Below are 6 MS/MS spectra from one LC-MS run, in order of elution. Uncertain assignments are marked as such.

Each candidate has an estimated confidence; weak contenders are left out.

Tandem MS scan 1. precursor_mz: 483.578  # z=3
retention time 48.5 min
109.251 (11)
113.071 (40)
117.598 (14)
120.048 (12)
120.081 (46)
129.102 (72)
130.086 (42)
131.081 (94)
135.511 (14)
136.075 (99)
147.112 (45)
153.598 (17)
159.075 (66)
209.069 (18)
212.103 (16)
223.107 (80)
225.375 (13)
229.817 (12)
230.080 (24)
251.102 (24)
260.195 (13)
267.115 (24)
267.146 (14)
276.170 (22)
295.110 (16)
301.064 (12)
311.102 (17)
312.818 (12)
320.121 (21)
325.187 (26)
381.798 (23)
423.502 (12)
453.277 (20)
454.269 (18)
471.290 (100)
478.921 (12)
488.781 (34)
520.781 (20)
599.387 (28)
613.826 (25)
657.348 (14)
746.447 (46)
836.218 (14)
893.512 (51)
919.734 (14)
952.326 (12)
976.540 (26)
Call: ASSYM(+15.99)FFKPNLK - 99%
Matched intensity: 72% | From protein: Lipoprotein (NITMOv2_2289, A0A0K2GCM1) | Position in protein: 171-182 | Organism: Nitrospira moscoviensis | Order not fixed by the main ion series: A1-S2, S3-Y4, P9-N10
Peak assignments:
mz,ion
120.081,imm. F
129.102,y_1-H2O
130.086,y_1-NH3
131.081,a_2
136.075,imm. Y
147.112,y_1
159.075,b_2
212.103,int PN
223.107,int SY-CO
251.102,int SY
260.195,y_2
267.115,int M(+15.99)F-CO
276.170,int FK
295.110,int M(+15.99)F
311.102,int YM(+15.99)
325.187,int PNL
453.277,y_4-H2O
454.269,y_4-NH3
471.290,y_4
488.781,y_8-CH4SO^2+
520.781,y_8^2+
599.387,y_5
746.447,y_6
893.512,y_7

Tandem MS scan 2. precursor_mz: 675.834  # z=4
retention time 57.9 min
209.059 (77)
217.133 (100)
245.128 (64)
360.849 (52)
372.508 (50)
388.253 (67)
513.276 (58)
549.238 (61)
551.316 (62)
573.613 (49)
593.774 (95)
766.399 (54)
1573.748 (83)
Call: QHQTHTSNPTAVGTGGTPFMVYLQK - 60% / other - 40%
Peak assignments:
mz,ion
388.253,y_3
513.276,y_8^2+
551.316,y_4
593.774,b_11-NH3^2+

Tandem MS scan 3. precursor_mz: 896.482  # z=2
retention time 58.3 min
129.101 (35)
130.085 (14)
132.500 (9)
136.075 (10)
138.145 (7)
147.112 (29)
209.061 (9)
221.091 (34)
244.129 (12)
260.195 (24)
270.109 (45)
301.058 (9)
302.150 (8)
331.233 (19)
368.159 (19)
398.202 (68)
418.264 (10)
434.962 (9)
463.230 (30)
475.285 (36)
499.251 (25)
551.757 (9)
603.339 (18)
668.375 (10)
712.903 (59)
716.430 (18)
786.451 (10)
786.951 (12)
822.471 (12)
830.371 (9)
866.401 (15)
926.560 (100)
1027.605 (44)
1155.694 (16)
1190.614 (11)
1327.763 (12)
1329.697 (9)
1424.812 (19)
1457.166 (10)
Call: YGFPGDKTPIIQGSALK - 99%
Matched intensity: 83% | From protein: Elongation factor Tu (tufB, A0A0K2G9S8) | Position in protein: 166-182 | Organism: Nitrospira moscoviensis | Order not fixed by the main ion series: Y1-G2, G5-D6, P9-I10
Peak assignments:
mz,ion
129.101,y_1-H2O
130.085,y_1-NH3
136.075,imm. Y
147.112,y_1
221.091,b_2
244.129,int DK
260.195,y_2
270.109,int PGD
302.150,int GFP
331.233,y_3
368.159,b_3
398.202,int PGDK
418.264,y_4
475.285,y_5
499.251,int PGDKT
603.339,y_6
712.903,y_14^2+
716.430,y_7
786.451,y_15^2+
786.951,y_15^2+ isotope
866.401,b_8
926.560,y_9
1027.605,y_10
1155.694,y_11
1327.763,y_13
1424.812,y_14

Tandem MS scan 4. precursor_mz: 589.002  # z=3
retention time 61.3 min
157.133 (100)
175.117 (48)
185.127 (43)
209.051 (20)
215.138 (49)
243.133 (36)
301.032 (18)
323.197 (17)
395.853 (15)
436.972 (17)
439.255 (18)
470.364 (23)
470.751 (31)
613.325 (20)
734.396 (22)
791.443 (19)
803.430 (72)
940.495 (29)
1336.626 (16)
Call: ALLELTLAHGQTTLQR - 90%
Matched intensity: 73% | From protein: Putative HTH-type transcriptional regulator rrf2-like (NITMOv2_3195, A0A0K2GFG9) | Position in protein: 13-28 | Organism: Nitrospira moscoviensis | Order not fixed by the main ion series: A1-L2, E4-L5, T6-A8, G10-Q15
Peak assignments:
mz,ion
157.133,a_2
175.117,y_1
185.127,b_2
215.138,int LT
243.133,int LE
470.751,y_8^2+
613.325,y_11^2+
734.396,y_13^2+
803.430,y_7
940.495,y_8

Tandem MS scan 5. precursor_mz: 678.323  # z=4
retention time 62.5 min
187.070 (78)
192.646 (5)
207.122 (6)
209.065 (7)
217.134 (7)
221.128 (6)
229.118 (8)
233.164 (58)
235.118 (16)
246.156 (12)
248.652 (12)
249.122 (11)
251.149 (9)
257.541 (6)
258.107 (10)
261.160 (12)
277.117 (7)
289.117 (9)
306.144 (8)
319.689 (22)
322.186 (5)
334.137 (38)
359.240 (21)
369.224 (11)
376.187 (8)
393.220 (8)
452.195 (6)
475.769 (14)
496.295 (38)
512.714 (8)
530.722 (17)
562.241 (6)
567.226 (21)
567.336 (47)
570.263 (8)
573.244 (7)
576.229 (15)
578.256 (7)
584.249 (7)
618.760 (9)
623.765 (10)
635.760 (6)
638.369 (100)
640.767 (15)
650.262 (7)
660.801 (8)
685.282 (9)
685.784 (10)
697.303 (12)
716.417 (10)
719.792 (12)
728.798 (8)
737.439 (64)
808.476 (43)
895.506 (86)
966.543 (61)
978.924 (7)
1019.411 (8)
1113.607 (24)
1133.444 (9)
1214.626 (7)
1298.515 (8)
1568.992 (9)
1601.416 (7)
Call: GEFIDSPHTHGTGC(+57.02)TFASAVAAHLAR - 99%
Matched intensity: 72% | From protein: hydroxymethylpyrimidine kinase (thiD, A0A0K2G988) | Position in protein: 201-226 | Organism: Nitrospira moscoviensis | Order not fixed by the main ion series: G1-E2, I4-D5, S6-T15, A25-R26
Peak assignments:
mz,ion
187.070,b_2
207.122,int PH-CO
221.128,int TF-CO
229.118,int ID
233.164,int FI-CO
235.118,int PH
246.156,y_2
248.652,y_4^2+
249.122,int TF
251.149,int HL
261.160,int FI
277.117,int EF
306.144,a_3
319.689,y_6^2+
322.186,int AHL
334.137,b_3
359.240,y_3
369.224,y_7^2+
376.187,int FID
393.220,int AAHL
496.295,y_4
562.241,b_5
567.336,y_5
638.369,y_6
737.439,y_7
808.476,y_8
895.506,y_9
966.543,y_10
1113.607,y_11

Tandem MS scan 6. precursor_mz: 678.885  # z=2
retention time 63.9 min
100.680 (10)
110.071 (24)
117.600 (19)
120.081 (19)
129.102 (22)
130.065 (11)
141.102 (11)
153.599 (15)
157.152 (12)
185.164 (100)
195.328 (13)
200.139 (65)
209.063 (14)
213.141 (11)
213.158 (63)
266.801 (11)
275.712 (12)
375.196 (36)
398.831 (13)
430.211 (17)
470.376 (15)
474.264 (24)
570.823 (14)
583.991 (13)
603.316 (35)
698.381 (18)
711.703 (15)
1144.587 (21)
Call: VLAGGMLQIVGNGK - 60% / other - 40%
Peak assignments:
mz,ion
129.102,y_1-H2O
185.164,a_2
213.158,b_2
375.196,y_4
430.211,int GMLQ
474.264,y_5
698.381,y_7-NH3

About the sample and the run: The specimen is from Nitrospira moscoviensis. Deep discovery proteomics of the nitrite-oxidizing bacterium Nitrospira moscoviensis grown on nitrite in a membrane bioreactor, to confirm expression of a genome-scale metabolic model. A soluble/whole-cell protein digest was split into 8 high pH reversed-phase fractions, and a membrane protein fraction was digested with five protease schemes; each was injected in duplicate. Conditions of this sample: run type: fraction series; strain: M-1; genome: NZ_CP011801.1; material: cells; medium: NOB mineral salts medium with nitrite; setting: membrane bioreactor, steady state; extract: soluble protein fraction, high pH reversed-phase fractionated; fraction: high pH fraction 7. The protein sample was treated with trypsin for digestion. These spectra were measured on Q Exactive.